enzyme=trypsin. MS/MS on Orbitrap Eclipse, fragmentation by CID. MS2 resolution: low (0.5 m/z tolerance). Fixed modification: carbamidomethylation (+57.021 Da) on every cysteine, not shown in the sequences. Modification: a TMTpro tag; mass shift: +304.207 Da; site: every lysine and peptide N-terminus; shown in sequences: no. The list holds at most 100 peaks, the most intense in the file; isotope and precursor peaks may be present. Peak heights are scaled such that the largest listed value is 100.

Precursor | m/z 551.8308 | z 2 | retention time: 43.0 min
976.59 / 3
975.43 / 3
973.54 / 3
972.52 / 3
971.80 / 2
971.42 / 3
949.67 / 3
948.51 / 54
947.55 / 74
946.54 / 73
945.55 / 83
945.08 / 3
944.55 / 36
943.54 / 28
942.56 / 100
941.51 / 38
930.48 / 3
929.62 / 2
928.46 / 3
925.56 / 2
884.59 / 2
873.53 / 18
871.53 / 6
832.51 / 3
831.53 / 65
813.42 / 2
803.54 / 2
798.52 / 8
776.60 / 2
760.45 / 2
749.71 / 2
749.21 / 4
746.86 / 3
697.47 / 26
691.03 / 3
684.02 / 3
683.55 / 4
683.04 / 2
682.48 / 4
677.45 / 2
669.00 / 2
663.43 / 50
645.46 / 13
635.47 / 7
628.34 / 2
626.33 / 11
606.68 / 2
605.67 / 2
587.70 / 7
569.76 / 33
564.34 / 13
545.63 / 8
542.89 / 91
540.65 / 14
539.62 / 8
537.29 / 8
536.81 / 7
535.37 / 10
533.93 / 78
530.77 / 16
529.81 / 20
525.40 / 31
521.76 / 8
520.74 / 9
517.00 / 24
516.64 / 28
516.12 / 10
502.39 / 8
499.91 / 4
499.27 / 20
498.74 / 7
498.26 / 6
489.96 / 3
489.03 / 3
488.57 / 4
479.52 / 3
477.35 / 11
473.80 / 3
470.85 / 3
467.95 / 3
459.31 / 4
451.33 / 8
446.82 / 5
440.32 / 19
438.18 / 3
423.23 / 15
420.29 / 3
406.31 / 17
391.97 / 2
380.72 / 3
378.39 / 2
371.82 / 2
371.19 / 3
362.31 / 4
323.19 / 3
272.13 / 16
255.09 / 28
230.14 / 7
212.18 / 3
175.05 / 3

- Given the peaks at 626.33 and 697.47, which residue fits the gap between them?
  Spacing 71.14 -> alanine (A), residue mass 71.04.

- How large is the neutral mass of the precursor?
  By the relation M = (m/z − 1.00728) × 2, M is 1101.647 Da.

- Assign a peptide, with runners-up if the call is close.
  1. TASVPAPR: very strong

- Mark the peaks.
  255.09 [y2-NH3] | 272.13 [y2] | 378.39 [a1] | 406.31 [b1] | 423.23 [y4-NH3] | 440.32 [y4] | 459.31 [b2-H2O] | 477.35 [b2] | 542.89 [precursor-H2O++] | 564.34 [b3] | 626.33 [y6] | 635.47 [a4] | 645.46 [b4-H2O] | 663.43 [b4] | 697.47 [y7] | 760.45 [b5] | 803.54 [a6] | 813.42 [b6-H2O] | 831.53 [b6] | 832.51 [b6 isotope]

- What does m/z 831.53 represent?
  The peak at m/z 831.53 is assigned to b6, which represents the first 6 residues (TASVPA), charge 1+.

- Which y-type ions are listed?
  y2, y4, y6 and y7.